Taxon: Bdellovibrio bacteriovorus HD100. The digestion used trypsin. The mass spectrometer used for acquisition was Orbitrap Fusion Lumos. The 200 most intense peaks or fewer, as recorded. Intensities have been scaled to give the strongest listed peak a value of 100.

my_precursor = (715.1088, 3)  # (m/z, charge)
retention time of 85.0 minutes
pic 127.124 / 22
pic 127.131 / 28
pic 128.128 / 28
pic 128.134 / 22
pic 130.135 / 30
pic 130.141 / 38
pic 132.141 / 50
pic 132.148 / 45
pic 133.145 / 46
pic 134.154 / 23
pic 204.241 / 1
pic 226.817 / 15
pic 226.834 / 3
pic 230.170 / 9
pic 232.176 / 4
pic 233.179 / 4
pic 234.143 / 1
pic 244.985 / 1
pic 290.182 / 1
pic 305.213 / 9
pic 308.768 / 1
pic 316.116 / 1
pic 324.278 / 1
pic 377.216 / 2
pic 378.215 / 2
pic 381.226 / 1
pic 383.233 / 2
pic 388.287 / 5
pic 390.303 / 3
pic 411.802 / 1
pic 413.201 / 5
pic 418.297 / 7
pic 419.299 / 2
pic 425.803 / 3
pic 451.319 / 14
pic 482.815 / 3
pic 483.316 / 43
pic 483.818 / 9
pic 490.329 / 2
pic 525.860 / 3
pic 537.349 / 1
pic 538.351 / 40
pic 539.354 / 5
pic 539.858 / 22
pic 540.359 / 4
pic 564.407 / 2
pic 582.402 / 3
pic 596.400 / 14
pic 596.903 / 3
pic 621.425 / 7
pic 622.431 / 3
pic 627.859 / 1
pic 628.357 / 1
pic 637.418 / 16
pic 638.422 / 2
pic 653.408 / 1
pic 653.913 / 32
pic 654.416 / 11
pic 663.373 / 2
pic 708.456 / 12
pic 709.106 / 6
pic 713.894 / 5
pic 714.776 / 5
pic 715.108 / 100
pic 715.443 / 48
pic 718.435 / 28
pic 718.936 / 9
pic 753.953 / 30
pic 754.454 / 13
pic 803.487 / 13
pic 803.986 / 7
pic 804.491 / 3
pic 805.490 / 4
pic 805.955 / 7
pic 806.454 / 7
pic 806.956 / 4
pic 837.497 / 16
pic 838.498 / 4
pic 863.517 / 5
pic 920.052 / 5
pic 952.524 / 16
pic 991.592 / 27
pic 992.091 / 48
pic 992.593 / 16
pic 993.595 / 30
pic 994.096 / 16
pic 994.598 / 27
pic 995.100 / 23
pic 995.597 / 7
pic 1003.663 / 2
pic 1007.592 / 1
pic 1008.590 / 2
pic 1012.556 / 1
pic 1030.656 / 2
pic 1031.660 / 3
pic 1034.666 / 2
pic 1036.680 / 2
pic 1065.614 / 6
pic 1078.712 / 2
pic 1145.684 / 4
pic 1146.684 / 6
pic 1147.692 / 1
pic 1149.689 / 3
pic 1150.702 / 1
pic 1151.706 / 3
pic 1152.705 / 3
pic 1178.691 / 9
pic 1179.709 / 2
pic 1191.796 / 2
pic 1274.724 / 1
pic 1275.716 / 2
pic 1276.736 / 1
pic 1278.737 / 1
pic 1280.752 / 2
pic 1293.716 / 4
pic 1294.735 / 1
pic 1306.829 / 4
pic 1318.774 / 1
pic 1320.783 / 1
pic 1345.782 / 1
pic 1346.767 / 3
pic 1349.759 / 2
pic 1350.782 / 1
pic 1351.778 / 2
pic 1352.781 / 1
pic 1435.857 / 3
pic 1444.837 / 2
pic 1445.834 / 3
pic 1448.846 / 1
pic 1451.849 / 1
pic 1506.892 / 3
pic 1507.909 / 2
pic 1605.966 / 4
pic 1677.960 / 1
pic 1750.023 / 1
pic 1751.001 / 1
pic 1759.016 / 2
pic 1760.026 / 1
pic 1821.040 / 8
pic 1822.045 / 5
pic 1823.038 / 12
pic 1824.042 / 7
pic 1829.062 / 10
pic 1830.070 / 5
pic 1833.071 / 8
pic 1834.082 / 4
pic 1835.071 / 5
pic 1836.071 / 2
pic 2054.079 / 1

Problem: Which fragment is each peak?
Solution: 451.319: y1, 538.351: y2, 637.418: y3, 708.456: y4, 837.497: y5, 952.524: y6, 1065.614: y7, 1178.691: y8, 1293.716: y9, 863.517: y10++, 418.297: b1, 425.803: b2++, 483.316: b3++, 1078.712: b4, 539.858: b4++, 1191.796: b5, 596.400: b5++, 1306.829: b6, 653.913: b6++, 1435.857: b7, 718.435: b7++, 1506.892: b8, 753.953: b8++, 1605.966: b9, 803.487: b9++, 1275.716: y9-H2O, 390.303: a1, 709.106: precursor-H2O+++, 715.108: precursor+++, 316.116: internal DEA, 305.213: cleaved tag, 127.124: tag reporter, 127.131: tag reporter, 128.128: tag reporter, 128.134: tag reporter, 130.135: tag reporter, 130.141: tag reporter, 132.141: tag reporter, 132.148: tag reporter, 133.145: tag reporter, 134.154: tag reporter, 419.299: b1 M+1, 483.818: b3++ M+1, 539.354: y2 M+1, 540.359: b4++ M+1, 596.903: b5++ M+1, 638.422: y3 M+1, 654.416: b6++ M+1, 715.443: precursor+++ M+1, 718.936: b7++ M+1, 754.454: b8++ M+1, 803.986: b9++ M+1, 804.491: b9++ M+2, 838.498: y5 M+1

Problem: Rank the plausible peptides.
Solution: (tmtpro)-LK(tmtpro)DLIDEAVSK(tmtpro)
Assignment confidence: confident, 99%
Also possible: none

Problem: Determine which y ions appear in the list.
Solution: y1, y2, y3, y4, y5, y6, y7, y8, y9 and y10.